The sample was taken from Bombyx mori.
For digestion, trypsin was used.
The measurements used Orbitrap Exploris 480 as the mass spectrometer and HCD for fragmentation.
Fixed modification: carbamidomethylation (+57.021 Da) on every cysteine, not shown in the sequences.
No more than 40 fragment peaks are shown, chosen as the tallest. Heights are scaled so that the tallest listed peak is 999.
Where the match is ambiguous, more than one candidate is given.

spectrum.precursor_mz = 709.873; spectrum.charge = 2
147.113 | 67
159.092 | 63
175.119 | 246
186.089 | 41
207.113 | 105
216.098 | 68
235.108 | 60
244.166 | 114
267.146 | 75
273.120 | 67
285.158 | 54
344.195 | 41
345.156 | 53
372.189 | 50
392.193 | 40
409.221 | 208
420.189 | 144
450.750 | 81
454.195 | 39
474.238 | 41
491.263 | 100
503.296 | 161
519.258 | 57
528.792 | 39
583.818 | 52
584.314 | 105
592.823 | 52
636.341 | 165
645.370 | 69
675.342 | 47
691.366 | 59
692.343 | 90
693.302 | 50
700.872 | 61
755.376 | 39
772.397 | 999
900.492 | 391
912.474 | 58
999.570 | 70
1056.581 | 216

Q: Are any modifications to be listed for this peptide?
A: Yes, deamidation on N9.

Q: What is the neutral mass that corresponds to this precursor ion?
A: First m/z − 1.00728, then × 2: 1417.731 Da.

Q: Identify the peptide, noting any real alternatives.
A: FSQGVKPGN[Deamidated]NTIR
Confidence: high, 95%
Alternative assignments: none found

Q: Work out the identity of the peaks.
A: 175.119 y1, 186.089 int. QG, 207.113 a2, 216.098 int. SQ, 235.108 b2, 273.120 int. SQG, 285.158 int. QGV, 345.156 b3-H2O, 372.189 int. SQGV, 392.193 a4, 420.189 b4, 450.750 y8 2+, 491.263 a5, 503.296 y4, 519.258 b5, 528.792 y10 2+, 583.818 y11-H2O 2+, 584.314 y11-NH3 2+, 592.823 y11 2+, 636.341 y12 2+, 675.342 y6, 700.872 precursor-H2O 2+, 755.376 y7-NH3, 772.397 y7, 900.492 y8, 999.570 y9, 1056.581 y10